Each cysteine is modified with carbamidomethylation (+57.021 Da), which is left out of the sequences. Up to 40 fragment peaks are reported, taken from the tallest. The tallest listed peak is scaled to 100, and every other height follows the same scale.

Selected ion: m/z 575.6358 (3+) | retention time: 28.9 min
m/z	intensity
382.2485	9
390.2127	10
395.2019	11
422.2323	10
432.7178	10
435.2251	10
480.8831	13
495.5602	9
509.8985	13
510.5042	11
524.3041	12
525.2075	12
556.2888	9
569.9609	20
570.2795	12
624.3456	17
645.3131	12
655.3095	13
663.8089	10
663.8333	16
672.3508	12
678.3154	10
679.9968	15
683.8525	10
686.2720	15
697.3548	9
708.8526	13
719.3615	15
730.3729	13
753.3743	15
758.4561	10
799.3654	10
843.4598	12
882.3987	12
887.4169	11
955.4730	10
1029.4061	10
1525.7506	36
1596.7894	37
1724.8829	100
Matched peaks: 382.2485 b4-18, 395.2019 y3, 422.2323 b8^2, 432.7178 y7-18^2, 569.9609 precursor-17^3, 624.3456 y5, 730.3729 b7, 843.4598 b8, 955.4730 b9-17, 1525.7506 y13, 1596.7894 y14, 1724.8829 precursor
Best match: KASLENSLEETKGRY
Estimated probability: 99%
Other candidates: none close
PTMs: none
Backbone bonds with an ion: 6 of 14
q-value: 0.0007
Precursor neutral mass: 1723.886 Da

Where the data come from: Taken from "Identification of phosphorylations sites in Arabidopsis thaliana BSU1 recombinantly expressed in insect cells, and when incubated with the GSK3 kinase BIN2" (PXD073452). The sample analysed here came from Arabidopsis thaliana. Peptides were produced with chymotrypsin as the protease.